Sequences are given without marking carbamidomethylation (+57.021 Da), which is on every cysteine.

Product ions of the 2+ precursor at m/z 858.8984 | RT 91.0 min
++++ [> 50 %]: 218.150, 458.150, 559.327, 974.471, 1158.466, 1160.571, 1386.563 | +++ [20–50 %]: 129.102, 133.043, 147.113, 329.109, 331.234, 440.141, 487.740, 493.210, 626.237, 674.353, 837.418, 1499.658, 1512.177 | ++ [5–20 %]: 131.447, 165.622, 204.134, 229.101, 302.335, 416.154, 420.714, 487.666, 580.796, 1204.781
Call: (+27.99)-QGDEVSVHYDPMIAK
Probability: 90%
Mods: formylation on the N-terminus | Precursor error: -0.1 ppm | Share of listed intensity explained: 83% | Cleavages seen: 10 of 14 | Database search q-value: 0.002 | Species: Homo sapiens | Observed mass: 1715.782 Da | Stretches of unproven order: Q1-D3, S6-V7, P11-M12
Annotated peaks: 129.102 [y1-H2O], 147.113 [y1], 218.150 [y2], 229.101 [internal-PM], 329.109 [b3], 331.234 [y3], 416.154 [internal-HYD], 440.141 [b4-H2O], 458.150 [b4], 487.740 [y8++], 559.327 [y5], 580.796 [y10++], 626.237 [b6-H2O], 674.353 [y6], 837.418 [y7], 974.471 [y8], 1158.466 [b10], 1160.571 [y10], 1386.563 [b12], 1499.658 [b13]

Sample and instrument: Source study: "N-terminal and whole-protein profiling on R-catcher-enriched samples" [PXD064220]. Sample: Homo sapiens. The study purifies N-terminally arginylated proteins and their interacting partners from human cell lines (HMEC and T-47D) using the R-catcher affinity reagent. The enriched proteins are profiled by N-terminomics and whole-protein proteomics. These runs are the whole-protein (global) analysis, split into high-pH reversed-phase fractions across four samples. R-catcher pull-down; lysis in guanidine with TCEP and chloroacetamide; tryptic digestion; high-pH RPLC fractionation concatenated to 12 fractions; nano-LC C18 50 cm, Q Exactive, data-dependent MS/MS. Experimental condition: material: cell line lysate, R-catcher-enriched proteins; treatment: R-catcher pull-down (N-terminal arginylation binder); extract: whole-protein tryptic digest, high-pH RPLC fractionated; fraction: high-pH fraction 04. Digestion of the proteins employed trypsin. Run on Q Exactive, fragmented with HCD.